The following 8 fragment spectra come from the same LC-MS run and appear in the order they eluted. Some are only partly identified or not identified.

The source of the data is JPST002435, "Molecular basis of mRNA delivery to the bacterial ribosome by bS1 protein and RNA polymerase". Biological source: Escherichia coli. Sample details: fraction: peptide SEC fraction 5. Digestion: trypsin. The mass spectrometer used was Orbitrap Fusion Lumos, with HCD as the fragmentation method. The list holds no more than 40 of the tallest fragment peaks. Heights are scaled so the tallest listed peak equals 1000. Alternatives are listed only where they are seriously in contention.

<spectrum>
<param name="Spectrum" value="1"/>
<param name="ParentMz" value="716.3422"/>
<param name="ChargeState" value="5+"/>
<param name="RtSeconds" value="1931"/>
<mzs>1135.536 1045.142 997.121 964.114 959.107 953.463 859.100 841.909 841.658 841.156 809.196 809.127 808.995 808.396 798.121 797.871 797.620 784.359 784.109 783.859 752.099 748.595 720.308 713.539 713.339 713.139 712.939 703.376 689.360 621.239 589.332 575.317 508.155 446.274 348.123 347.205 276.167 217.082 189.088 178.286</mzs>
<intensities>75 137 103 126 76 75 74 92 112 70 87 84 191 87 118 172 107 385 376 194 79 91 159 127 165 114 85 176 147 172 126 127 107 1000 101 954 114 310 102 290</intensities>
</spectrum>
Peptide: SEMC(cam)LVMEQMGLVVEAHHHEVATAGQNE(me)VATR
Estimated probability: 0.10
Close rivals: SEMC(cam)LVMEQMGLVVEAHHHE(me)VATAGQNEVATR, 0.10; SEMC(cam)LVMEQMGLVVE(me)AHHHEVATAGQNEVATR, 0.10; SEMC(cam)LVME(me)QMGLVVEAHHHEVATAGQNEVATR, 0.10
The doubt is over which residue is modified.
Peak assignments, taking the likeliest candidate: 189.088 a2; 217.082 b2; 276.167 y2; 347.205 y3; 348.123 b3; 446.274 y4; 508.155 b4; 589.332 y5; 621.239 b5; 703.376 y6; 712.939 parent-NH3^5; 713.139 parent-NH3^5 M+1; 713.339 parent-NH3^5 M+2; 713.539 parent-NH3^5 M+3; 720.308 b6; 808.396 y15-H2O++; 953.463 y26+++; 959.107 b26+++; 997.121 b27+++

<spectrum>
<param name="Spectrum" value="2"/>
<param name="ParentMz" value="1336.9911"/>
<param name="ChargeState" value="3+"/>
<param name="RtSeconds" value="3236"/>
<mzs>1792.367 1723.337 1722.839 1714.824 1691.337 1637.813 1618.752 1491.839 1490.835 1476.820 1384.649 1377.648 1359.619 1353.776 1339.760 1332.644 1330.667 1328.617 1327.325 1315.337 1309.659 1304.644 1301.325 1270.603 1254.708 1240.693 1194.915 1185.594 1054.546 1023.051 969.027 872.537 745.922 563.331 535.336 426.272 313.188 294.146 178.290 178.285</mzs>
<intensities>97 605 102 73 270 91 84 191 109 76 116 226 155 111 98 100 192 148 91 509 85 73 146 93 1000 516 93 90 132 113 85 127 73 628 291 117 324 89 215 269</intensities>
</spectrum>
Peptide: AIQLHPLVC(cam)AAYNADFDGDQM(diox)AVHVPLTLEAQLEAR
Estimated probability: 0.35
Peak assignments: 313.188 b3; 426.272 b4; 535.336 a5; 563.331 b5; 872.537 b8; 1240.693 y11; 1270.603 y23-H2O++; 1339.760 y12; 1476.820 y13; 1618.752 y29++; 1637.813 b15; 1714.824 y31-H2O++; 1792.367 y32++

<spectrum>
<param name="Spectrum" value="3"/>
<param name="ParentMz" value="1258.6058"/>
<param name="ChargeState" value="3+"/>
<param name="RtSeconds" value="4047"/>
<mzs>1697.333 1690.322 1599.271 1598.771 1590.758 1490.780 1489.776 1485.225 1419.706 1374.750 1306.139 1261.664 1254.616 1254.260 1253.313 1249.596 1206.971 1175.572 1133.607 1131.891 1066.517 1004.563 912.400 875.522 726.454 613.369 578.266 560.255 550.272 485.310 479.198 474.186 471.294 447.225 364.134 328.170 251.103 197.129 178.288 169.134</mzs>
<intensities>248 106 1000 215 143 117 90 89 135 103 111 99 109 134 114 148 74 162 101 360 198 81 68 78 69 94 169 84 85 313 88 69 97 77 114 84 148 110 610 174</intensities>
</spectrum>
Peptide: no confident match

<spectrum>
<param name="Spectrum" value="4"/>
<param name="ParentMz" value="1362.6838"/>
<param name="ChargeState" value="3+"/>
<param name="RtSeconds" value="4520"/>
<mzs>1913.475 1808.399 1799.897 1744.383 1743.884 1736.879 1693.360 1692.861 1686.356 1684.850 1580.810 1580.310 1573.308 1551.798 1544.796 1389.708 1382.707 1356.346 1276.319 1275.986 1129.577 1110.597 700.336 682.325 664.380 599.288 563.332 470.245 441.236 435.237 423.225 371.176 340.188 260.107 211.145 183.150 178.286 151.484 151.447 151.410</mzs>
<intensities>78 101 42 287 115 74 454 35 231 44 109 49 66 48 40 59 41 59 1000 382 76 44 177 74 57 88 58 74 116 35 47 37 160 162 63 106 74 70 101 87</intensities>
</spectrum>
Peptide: VC(cam)PIETPEGP(ox)NIGLINSLSVYAQTNEYGFLETPYRK
Estimated probability: 0.25
Peak assignments: 260.107 b2; 340.188 int(PIE); 371.176 int(C(cam)PI); 441.236 int(PIET); 470.245 b4; 563.332 y4; 599.288 b5; 664.380 y5; 682.325 b6-H2O; 700.336 b6; 1110.597 y9; 1276.319 y34+++; 1580.810 y28++; 1684.850 y30-H2O++; 1744.383 y31++; 1799.897 y32-H2O++

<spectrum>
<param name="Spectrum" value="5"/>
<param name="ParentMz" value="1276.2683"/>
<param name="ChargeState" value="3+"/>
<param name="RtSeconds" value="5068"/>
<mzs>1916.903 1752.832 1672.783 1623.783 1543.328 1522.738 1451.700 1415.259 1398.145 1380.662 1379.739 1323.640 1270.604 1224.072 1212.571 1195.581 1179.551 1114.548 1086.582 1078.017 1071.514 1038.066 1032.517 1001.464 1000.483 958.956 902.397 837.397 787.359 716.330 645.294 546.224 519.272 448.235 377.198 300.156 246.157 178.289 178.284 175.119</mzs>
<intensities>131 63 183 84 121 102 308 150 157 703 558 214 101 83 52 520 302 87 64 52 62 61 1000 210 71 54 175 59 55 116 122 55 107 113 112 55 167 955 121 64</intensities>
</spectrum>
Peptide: AEVMDVAN(deam)AVLDGTDAVMLSAETAAGQYPSETVAAMAR
Estimated probability: 0.95
Bond coverage: 22 of 37; From protein: Pyruvate kinase II (pykA, P21599)
Peak assignments: 175.119 y1; 246.157 y2; 300.156 b3; 377.198 y3; 448.235 y4; 519.272 y5; 546.224 b5; 645.294 b6; 716.330 b7; 902.397 b9; 1001.464 b10; 1032.517 y10; 1078.017 y21++; 1114.548 b11; 1195.581 y11; 1270.604 parent-NH3+++; 1323.640 y12; 1380.662 y13; 1451.700 y14; 1522.738 y15; 1623.783 y16; 1672.783 b17; 1752.832 y17; 1916.903 b19

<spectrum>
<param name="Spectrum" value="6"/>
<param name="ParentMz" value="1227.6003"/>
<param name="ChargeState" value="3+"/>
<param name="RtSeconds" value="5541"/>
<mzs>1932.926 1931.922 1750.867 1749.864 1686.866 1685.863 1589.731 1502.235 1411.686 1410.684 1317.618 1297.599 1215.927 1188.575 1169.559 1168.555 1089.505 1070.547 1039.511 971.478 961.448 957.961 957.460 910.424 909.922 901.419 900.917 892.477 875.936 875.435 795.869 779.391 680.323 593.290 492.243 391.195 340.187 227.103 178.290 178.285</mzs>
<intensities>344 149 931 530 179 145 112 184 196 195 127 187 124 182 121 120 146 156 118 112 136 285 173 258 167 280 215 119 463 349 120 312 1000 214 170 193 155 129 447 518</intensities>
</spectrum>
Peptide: TLGC(cam)W(diox)PLTGAVESNAQTLPEIIEEM(ox)LVSTTSER
Estimated probability: 0.80
Peak assignments: 227.103 int(PE); 340.187 int(LPE); 391.195 y3; 492.243 y4; 593.290 y5; 680.323 y6; 779.391 y7; 875.435 y15++; 875.936 y15++ M+1; 892.477 y8; 961.448 b8; 1039.511 y9; 1089.505 b10; 1168.555 y10; 1169.559 y10 M+1; 1188.575 b11; 1297.599 y11; 1317.618 b12; 1410.684 y12; 1411.686 y12 M+1; 1589.731 b15; 1685.863 y15-CH4SO; 1686.866 y15-CH4SO M+1; 1749.864 y15; 1750.867 y15 M+1; 1931.922 b18

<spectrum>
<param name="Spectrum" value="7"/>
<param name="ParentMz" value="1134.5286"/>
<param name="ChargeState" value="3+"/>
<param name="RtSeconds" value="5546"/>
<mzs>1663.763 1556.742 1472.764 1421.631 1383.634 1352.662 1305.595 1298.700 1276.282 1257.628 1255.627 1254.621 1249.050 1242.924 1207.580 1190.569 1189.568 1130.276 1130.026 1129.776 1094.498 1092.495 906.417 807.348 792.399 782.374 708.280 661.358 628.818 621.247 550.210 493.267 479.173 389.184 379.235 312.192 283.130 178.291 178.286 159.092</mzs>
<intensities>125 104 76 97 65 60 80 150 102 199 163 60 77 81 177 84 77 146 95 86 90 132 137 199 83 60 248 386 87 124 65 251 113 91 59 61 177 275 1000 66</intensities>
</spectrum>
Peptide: ADPLEQGAGDQGLM(ox)FGYATNETDVLMPAPITY
Estimated probability: 0.60
Peak assignments: 283.130 y2; 493.267 y4; 661.358 y6; 782.374 b8; 792.399 y7

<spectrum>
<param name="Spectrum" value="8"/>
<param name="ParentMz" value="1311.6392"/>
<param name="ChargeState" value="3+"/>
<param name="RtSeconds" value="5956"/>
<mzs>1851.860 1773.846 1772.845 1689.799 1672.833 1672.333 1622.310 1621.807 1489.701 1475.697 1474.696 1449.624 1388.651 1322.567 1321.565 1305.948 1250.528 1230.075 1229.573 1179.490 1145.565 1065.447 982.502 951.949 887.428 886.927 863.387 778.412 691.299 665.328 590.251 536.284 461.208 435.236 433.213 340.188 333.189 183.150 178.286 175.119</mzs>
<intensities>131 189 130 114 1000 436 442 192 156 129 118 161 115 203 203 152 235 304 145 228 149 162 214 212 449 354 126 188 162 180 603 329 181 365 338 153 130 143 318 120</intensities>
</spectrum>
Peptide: VC(triox)PIETPEGPNIGLINSLSVYAQTNEYGFLETPYR
Estimated probability: 0.35
Peak assignments: 175.119 y1; 340.188 int(PIE); 433.213 a4; 435.236 y3; 461.208 b4; 536.284 y4; 590.251 b5; 665.328 y5; 691.299 b6; 778.412 y6; 982.502 y8; 1145.565 y9; 1388.651 y11; 1489.701 y12; 1621.807 y29++; 1622.310 y29++ M+1; 1672.333 y30++; 1672.833 y30++ M+1; 1851.860 y15